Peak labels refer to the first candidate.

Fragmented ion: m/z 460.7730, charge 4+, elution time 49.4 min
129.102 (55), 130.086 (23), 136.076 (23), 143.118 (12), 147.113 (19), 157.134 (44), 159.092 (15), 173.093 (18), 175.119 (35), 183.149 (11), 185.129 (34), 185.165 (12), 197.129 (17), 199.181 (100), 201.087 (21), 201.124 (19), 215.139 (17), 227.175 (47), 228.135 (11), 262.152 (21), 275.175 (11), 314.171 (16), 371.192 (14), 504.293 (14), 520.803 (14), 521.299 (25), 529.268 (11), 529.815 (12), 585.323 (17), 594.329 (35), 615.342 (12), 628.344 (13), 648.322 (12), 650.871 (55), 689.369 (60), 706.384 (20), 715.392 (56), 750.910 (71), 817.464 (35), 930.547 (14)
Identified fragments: {"internal LA-28": 157.134, "internal AE-28": 173.093, "y1": 175.119, "internal LA": 185.129, "a2": 199.181, "internal AE": 201.087, "b2": 227.175, "y2": 262.152, "internal LAE": 314.171, "internal LEQ": 371.192, "y4": 504.293, "y9-18^2+": 520.803, "y9-17^2+": 521.299, "y10-18^2+": 585.323, "y10^2+": 594.329, "y11^2+": 650.871, "y6": 689.369, "y12-18^2+": 706.384, "y12^2+": 715.392, "y13^2+": 750.910, "y7": 817.464, "y8": 930.547}
Possible peptides:
1) ILLAELEQLKGQGK[Carbamidomethyl]SR | 75%

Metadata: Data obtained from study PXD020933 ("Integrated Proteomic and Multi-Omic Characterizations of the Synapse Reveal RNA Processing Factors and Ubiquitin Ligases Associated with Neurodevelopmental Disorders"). The study covers Homo sapiens and Mus musculus. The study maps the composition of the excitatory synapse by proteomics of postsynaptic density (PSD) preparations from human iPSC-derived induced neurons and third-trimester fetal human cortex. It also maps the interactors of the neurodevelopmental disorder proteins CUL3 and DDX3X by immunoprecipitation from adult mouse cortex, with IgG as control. Digest: trypsin. Instrument: Q Exactive, HCD.